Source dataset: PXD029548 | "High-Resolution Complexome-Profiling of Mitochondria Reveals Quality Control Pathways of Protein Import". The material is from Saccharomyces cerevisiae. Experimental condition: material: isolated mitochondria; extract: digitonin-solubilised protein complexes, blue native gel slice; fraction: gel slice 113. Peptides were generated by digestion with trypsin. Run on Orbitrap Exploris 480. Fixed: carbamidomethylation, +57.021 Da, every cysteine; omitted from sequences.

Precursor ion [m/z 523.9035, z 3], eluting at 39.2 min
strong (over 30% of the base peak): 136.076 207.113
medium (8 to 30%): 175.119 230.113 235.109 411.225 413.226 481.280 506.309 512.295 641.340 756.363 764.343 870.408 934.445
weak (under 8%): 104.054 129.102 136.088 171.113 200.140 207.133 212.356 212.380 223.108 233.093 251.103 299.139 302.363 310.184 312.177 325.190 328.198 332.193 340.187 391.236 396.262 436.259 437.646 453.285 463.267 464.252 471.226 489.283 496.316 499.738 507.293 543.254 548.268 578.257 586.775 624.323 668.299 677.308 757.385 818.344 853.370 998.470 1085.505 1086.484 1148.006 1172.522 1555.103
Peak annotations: imm Y 136.08 | y3 2+ 207.11 | y3 413.23 | y1 175.12 | y7 870.41 | b2 235.11 | y5 641.34 | y4 512.30 | y6 756.36 | y10 2+ 543.25 | y9 998.47 | y10 1085.51 | int. YS-CO 223.11 | y2 312.18 | int. YS 251.10 | y9 2+ 499.74 | y11 2+ 586.78 | y11 1172.52 | y12 2+ 668.30 | y11-NH3 2+ 578.26 | y8 2+ 471.23 | y7-NH3 853.37 | int. YS-H2O 233.09
Assignment: AYYSSGANDEVTHR
How sure: 0.99
Mods: none | Precursor error: +2.0 ppm | Explained intensity: 55% | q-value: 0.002 | From protein: L-lactate dehydrogenase (cytochrome) (CYB2, P00175) | Location: 222-235 | Taxon: Saccharomyces cerevisiae | Neutral mass: 1568.689 Da | Cleavage: one end was not made by the enzyme | Stretches of unproven order: A1-Y2